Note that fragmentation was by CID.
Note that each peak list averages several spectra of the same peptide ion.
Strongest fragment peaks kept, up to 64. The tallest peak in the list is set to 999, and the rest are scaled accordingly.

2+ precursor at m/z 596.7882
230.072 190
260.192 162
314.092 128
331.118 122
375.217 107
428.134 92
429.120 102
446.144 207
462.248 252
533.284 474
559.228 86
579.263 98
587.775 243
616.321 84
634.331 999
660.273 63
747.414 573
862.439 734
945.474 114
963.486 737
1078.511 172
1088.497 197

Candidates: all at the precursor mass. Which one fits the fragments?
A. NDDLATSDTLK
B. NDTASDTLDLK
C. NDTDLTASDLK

NDTDLTASDLK, candidate C.

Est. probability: 99%
Labelled peaks:
y6: 634.331
y9: 963.486
y8: 862.439
y7: 747.414
y5: 533.284
y4: 462.248
precursor-H2O^2: 587.775
b4: 446.144
b2: 230.072
y10: 1078.511
y2: 260.192
b3-NH3: 314.092
b3: 331.118
y9-H2O: 945.474
y3: 375.217
b4-NH3: 429.120
b4-H2O: 428.134
b5: 559.228
y6-H2O: 616.321
b6: 660.273